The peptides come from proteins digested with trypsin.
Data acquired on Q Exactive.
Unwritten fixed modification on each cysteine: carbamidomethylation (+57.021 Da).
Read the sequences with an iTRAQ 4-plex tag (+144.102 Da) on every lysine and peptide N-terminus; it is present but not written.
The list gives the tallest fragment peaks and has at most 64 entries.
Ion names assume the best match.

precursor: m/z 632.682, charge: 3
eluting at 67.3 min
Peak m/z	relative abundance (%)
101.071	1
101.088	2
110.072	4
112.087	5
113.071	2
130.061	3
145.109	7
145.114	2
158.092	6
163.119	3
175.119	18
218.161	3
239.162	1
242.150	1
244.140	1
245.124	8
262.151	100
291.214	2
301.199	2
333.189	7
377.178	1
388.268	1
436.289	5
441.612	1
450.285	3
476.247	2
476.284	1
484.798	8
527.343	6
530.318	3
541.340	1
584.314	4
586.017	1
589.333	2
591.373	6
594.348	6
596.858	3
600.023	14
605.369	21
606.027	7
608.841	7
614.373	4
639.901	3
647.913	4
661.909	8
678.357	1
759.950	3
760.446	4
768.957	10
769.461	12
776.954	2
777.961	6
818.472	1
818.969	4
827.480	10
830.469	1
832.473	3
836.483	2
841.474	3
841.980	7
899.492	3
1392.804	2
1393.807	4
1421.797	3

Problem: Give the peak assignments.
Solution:
- immonium Q, 101.07
- immonium R-NH3, 112.09
- whole tag, 145.11
- y1-NH3, 158.09
- y1, 175.12
- a1, 218.16
- int. LQ, 242.15
- y2-H2O, 244.14
- y2-NH3, 245.12
- y2, 262.15
- y3, 377.18
- b5^2, 450.29
- y4, 476.25
- b6-H3PO4^2, 484.80
- b3, 530.32
- b7-H3PO4^2, 541.34
- y5, 589.33
- precursor-H3PO4^3, 600.02
- b8-H3PO4^2, 605.37
- b9-H3PO4^2, 661.91
- b11-H3PO4^2, 768.96
- b11-H3PO4^2 M+1, 769.46
- y12-H3PO4^2, 776.95
- y7, 830.47
- y8-H3PO4, 899.49

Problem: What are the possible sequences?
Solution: TQRPKS(ph)LQLVDSR
Posterior probability: 99%
Could also be: nothing close

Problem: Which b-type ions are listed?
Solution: b3 and b5.

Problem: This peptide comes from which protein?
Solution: Dedicator of cytokinesis protein 5 (Dock5, B2RY04), residues 1760 to 1772.

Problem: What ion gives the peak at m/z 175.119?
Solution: m/z 175.119 corresponds to y1, i.e. the last residue (R), charge 1+.